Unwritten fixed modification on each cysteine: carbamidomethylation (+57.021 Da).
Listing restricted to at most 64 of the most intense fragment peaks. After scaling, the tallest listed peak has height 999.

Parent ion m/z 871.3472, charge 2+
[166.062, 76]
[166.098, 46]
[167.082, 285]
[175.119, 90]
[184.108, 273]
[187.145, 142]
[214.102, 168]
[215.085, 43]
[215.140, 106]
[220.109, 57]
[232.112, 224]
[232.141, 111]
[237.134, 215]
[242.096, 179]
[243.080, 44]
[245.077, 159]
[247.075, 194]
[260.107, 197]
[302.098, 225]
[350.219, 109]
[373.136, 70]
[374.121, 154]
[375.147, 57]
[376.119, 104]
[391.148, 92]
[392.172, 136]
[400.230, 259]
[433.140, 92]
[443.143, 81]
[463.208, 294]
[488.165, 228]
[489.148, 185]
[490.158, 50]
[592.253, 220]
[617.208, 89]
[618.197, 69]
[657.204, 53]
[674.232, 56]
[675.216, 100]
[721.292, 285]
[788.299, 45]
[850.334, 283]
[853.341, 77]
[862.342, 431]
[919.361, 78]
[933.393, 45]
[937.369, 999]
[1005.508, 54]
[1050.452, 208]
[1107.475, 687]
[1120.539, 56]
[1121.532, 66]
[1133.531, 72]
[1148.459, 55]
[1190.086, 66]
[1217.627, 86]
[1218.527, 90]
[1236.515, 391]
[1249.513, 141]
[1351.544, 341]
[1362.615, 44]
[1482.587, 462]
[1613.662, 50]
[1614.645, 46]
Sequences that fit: {"QMMDEGLSEEEACGR": "99%"}
Mods: only the fixed ones | Molecular formula: C66H108N20O29S3 | Precursor error: +2.6 ppm | Explained intensity: 73% | Cleavages seen: 13 of 14 | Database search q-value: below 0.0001 | Residues the ladder does not order: Q1-M2
Matched peaks: 175.12 y1, 232.11 a2, 232.14 y2, 242.10 b2-H2O, 243.08 b2-NH3, 245.08 int(DE), 247.08 int(MD), 260.11 b2, 302.10 int(DEG), 373.14 b3-H2O, 374.12 b3-NH3, 375.15 y3-NH3, 376.12 int(MDE), 391.15 b3, 392.17 y3, 433.14 int(MDEG), 463.21 y4, 488.17 b4-H2O, 489.15 b4-NH3, 490.16 int(EEAC), 592.25 y5, 617.21 b5-H2O, 618.20 b5-NH3, 674.23 b6-H2O, 675.22 b6-NH3, 721.29 y6, 788.30 b7-NH3, 850.33 y7, 862.34 p-H2O^2, 919.36 y8-H2O, 937.37 y8, 1050.45 y9, 1107.48 y10, 1236.52 y11, 1351.54 y12, 1482.59 y13

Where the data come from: Digestion protease: trypsin. Fragmentation method: HCD.